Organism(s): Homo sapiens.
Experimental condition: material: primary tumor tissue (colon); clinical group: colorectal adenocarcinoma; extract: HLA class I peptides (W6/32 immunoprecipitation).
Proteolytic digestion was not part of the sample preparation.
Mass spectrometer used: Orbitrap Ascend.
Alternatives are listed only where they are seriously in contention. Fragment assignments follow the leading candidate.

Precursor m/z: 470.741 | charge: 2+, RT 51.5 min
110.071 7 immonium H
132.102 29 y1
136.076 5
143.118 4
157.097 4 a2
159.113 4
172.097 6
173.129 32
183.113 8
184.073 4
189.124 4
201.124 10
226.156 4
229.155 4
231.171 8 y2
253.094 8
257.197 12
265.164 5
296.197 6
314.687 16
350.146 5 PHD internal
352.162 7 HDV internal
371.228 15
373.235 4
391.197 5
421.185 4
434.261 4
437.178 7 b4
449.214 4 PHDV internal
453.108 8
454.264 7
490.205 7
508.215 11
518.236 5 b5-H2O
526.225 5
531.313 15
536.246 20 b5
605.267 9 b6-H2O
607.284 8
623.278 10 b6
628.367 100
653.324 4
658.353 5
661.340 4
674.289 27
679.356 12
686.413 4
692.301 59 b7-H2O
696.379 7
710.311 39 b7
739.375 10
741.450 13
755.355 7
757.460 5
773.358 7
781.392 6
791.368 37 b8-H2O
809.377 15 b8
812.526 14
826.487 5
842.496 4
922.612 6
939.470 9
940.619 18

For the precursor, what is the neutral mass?
The neutral mass is 939.467 Da, from (m/z − 1.00728) × 2.

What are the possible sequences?
SPHDVSSVL - 95%; alternatively HPSVDSSVL - 5%
The fragments do not clearly separate these candidates.

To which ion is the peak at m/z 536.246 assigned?
The signal at m/z 536.246 is annotated b5: the first 5 residues (SPHDV), charge 1+.